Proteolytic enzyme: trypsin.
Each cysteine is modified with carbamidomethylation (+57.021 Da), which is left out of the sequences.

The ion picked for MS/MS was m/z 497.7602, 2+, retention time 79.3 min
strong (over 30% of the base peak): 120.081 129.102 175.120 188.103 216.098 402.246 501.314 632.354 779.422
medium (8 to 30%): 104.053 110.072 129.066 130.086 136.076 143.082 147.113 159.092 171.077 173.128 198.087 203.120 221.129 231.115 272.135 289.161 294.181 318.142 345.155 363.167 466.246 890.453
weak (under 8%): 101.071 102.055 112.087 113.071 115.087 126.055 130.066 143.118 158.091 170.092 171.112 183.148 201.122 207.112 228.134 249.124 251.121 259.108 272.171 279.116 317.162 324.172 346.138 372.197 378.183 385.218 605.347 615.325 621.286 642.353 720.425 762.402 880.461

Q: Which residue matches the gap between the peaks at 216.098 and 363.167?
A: Between the peaks lies a gap of 147.069, matching phenylalanine (F), for which the residue mass is 147.068.

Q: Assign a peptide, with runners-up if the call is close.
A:
1) NTFMVLNR, 99%

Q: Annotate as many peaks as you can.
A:
immonium M	104.053
immonium R-NH3	112.087
immonium F	120.081
y1-NH3	158.091
y1	175.120
a2	188.103
b2-H2O	198.087
internal-MV-CO	203.120
b2	216.098
internal-TF-CO	221.129
internal-LN	228.134
internal-MV	231.115
internal-TF	249.124
internal-FM-CO	251.121
y2-NH3	272.135
internal-FM	279.116
y2	289.161
b3-H2O	345.155
b3-NH3	346.138
b3	363.167
internal-FMV	378.183
y3-NH3	385.218
y3	402.246
y4	501.314
y5-NH3	615.325
y5	632.354
y6-NH3	762.402
y6	779.422

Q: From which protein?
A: Sodium channel protein type 7 subunit alpha (Scn7a, B1AYL1), residues 79 to 86; number of other genes with the same peptide: 1.

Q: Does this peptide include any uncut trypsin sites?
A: Zero.

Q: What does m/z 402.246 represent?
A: m/z 402.246 corresponds to y3, i.e. the last 3 residues (LNR), charge 1+.

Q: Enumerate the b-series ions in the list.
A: b2 and b3.